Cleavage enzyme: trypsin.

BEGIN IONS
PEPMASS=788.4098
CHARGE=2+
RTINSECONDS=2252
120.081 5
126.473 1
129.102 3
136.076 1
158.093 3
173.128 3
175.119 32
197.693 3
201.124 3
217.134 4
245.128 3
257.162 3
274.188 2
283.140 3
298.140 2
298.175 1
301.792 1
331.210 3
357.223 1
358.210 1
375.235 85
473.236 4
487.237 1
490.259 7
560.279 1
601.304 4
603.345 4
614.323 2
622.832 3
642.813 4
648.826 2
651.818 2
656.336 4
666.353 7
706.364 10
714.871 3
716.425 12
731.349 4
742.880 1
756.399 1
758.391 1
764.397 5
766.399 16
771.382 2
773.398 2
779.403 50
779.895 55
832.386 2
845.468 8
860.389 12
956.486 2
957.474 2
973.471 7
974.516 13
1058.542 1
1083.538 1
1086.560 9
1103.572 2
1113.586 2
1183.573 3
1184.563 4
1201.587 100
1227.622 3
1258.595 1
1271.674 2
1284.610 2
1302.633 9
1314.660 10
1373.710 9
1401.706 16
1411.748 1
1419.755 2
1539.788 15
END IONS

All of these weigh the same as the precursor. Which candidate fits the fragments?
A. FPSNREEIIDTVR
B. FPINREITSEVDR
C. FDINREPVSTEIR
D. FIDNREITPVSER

A
Matching b and y ions: 22 for A, 6 for B, 4 for C and 5 for D.

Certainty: 99%
Peak labels: 120.081: imm(F); 158.093: y1-17; 173.128: int(TV-28); 175.119: y1; 201.124: int(TV); 217.134: a2; 245.128: b2; 257.162: y2-17; 274.188: y2; 357.223: y3-18; 358.210: y3-17; 375.235: y3; 473.236: y4-17; 487.237: b8^2+; 490.259: y4; 601.304: b10^2+; 603.345: y5; 614.323: y10-17^2+; 622.832: y10^2+; 642.813: b11-18^2+; 651.818: b11^2+; 666.353: y11^2+; 706.364: y12-17^2+; 714.871: y12^2+; 716.425: y6; 731.349: b6; 779.403: p-18^2+; 779.895: p-17^2+; 845.468: y7; 860.389: b7; 973.471: b8; 974.516: y8; 1086.560: b9; 1113.586: y9-17; 1183.573: b10-18; 1184.563: b10-17; 1201.587: b10; 1227.622: y10-17; 1284.610: b11-18; 1302.633: b11; 1314.660: y11-17; 1373.710: a12; 1401.706: b12